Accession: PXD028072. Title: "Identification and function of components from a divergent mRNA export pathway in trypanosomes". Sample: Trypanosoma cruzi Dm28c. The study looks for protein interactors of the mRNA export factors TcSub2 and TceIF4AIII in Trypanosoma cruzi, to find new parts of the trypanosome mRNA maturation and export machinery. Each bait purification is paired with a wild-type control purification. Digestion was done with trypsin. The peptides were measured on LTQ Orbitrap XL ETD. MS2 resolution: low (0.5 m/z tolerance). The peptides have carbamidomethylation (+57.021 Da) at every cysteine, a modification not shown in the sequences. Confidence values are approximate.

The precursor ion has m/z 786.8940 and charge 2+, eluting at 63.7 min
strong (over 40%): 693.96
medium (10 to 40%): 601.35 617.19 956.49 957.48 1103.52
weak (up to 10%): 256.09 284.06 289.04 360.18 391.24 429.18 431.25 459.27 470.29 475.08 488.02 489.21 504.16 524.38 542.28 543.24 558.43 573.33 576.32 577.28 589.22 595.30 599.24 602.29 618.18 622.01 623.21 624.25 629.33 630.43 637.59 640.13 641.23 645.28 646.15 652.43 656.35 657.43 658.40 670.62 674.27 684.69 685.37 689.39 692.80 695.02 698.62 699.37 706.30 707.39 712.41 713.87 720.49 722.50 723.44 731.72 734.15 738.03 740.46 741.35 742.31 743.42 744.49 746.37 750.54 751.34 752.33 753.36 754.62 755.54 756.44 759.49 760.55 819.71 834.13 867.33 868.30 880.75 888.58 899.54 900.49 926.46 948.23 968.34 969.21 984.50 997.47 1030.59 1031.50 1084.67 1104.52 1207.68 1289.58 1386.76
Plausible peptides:
  GEPWFGLPLSEANR	very high, 98%
Mods: none; Formula: C72H105N19O21; Error: +0.1 ppm; Stretches of unproven order: G1-E2, L7-L9, A12-R14
Assignments: y3+ (360.18); y4+ (489.21); y5+ (576.32); y8+ (899.54); y9+ (956.49); y10+ (1103.52); y11++ (645.28); y12++ (693.96); b3+ (284.06); b5+ (617.19); b6+ (674.27); b9+ (997.47); b5-H2O+ (599.24); a5+ (589.22); y5+ iso1 (577.28); b5+ iso1 (618.18); y8+ iso1 (900.49); y9+ iso1 (957.48); y10+ iso1 (1104.52)